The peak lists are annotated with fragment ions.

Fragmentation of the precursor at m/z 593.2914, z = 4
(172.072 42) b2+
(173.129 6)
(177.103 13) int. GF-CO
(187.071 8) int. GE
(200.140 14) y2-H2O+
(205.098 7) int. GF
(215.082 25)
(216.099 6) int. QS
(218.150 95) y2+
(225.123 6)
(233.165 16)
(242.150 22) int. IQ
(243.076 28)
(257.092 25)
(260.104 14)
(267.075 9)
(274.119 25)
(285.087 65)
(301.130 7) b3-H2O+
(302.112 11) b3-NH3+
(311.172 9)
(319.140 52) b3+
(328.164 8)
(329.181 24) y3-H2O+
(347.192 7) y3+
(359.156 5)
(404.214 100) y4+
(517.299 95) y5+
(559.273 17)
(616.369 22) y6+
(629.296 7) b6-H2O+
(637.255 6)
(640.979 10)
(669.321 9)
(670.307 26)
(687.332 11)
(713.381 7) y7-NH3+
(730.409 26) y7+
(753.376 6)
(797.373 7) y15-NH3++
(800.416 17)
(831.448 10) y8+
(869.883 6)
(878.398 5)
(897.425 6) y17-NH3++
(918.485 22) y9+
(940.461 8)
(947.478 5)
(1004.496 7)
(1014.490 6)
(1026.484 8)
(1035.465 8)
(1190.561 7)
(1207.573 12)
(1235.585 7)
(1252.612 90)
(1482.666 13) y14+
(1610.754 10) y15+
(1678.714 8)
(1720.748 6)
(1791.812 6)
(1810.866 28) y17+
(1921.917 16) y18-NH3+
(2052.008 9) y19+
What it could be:
#1 NGFIQSLKDDPSQSTNVLGEAK + a sodium ion in place of a proton (+21.982 Da) (site open) - 0.90
From protein: Immunoglobulin G-binding protein A (spa, P38507)
Location: 123-144
Precursor neutral mass: 2369.136 Da

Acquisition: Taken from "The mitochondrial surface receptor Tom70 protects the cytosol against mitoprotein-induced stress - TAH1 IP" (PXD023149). Sample origin: Saccharomyces cerevisiae. The study examines how the mitochondrial outer membrane receptor Tom70 recruits cytosolic chaperones and protects the cytosol from mitochondrial precursor stress. This dataset is a GFP-Trap co-immunoprecipitation of a Tah1-related bait from yeast lysates analysed by LC-MS/MS to identify interaction partners. Experimental condition: material: cell lysate; extract: GFP-Trap immunoprecipitate. Enzyme used for proteolysis: trypsin. Data were collected on Q Exactive HF. Fragment peaks have been charge-reduced to 1+ wherever their charge could be determined.